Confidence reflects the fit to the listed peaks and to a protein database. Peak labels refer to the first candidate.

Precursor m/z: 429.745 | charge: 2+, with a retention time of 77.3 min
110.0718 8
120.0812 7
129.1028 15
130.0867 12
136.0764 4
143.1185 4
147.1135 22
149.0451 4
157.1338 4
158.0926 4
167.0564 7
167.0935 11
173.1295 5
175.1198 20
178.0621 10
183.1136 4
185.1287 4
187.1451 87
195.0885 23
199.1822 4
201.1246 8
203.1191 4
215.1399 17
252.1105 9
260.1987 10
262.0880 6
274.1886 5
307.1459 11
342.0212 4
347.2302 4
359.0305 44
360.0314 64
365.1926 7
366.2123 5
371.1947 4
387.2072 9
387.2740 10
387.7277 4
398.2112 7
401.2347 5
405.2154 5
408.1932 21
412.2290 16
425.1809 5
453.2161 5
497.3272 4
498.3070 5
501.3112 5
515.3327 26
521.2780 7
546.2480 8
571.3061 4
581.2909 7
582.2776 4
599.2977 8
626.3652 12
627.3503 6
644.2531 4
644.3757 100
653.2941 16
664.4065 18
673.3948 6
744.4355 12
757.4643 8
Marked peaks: 147.1135: y1 +K; 260.1987: y2 +I; 347.2302: y3 +S; 664.4065: y6 +GLF; 401.2347: y7++ +H; 195.0885: b2 +GH; 252.1105: b3 +G; 365.1926: b4 +L; 599.2977: b6 +FS; 129.1028: y1-H2O; 130.0867: y1-NH3; 581.2909: b6-H2O; 167.0935: a2; 110.0718: immonium H; 120.0812: immonium F
Candidates:
1. GHGLFSIK (confidence 99%)
Elemental formula: C40H63N11O10
Calculated monoisotopic mass: 857.4759 Da
Explained intensity: 21%
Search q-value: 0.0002
Source protein: NADH-cytochrome b5 reductase (hpo-19, O16521)
Protein's organism: Caenorhabditis elegans
Neutral mass: 857.475 Da

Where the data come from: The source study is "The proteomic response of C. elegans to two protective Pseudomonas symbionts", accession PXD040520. Derived from Caenorhabditis elegans. About 1,500 worms per replicate were lysed with SDS/guanidinium buffer, sonicated with glass beads, reduced, alkylated and digested by SP3. Label-free DDA HCD nanoLC-MS/MS used a 2 h gradient on a 50 cm C18 column with an Orbitrap Fusion Lumos. Sample details: material: whole body; genotype: wild type; treatment: Pseudomonas lurida MYb11; time: 12 h post L4 (young adult); medium: peptone-free medium plates. The protein sample was treated with trypsin for digestion. MS instrument: Orbitrap Fusion Lumos | fragmentation: HCD.